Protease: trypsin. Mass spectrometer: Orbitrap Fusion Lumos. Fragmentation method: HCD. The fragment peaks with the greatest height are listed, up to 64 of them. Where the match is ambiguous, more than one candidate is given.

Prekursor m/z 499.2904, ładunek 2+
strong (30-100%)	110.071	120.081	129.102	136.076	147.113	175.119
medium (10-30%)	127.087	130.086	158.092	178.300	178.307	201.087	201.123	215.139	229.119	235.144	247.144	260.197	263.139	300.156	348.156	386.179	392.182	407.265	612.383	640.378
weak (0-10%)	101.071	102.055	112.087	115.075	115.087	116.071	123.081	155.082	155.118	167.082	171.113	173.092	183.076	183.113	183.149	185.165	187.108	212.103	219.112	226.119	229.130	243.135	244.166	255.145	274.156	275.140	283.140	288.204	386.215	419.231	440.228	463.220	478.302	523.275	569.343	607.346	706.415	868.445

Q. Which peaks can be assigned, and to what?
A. 147.113 y1 +K, 260.197 y2 +L, 407.265 y3 +F, 478.302 y4 +A, 607.346 y5 +E, 706.415 y6 +V, 129.102 y1-H2O, 130.086 y1-NH3, 274.156 b2-H2O, 275.140 b2-NH3, 300.156 internal VEA, 348.156 internal EAF, 392.182 internal YVE, 463.220 internal YVEA, 102.055 imm. E, 120.081 imm. F, 136.076 imm. Y

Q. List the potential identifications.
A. KYVEAFLK (almost certain)

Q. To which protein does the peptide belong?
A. N-myc downstream regulated (O3P69_004730, A0AAW0UAY8), residues 210 to 217.

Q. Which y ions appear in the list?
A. y1, y2, y3, y4, y5 and y6.